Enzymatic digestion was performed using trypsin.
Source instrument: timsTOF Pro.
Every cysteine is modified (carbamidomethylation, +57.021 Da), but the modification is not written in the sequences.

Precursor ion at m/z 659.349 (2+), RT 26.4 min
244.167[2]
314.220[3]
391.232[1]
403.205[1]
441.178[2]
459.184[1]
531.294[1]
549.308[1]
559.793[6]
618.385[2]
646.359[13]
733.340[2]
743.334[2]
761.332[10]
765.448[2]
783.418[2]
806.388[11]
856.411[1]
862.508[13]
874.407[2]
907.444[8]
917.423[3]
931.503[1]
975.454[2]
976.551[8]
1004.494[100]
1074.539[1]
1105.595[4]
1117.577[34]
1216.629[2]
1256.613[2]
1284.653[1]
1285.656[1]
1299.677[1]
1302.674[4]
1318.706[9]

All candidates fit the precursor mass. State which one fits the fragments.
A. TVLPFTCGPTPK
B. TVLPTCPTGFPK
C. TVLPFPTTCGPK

(B)

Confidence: near certain
Ions assigned: 244.167: y2, 391.232: y3, 531.294: y5-H2O, 549.308: y5, 646.359: y6, 806.388: y7, 907.444: y8, 1004.494: y9, 1074.539: b10, 1117.577: y10, 1216.629: y11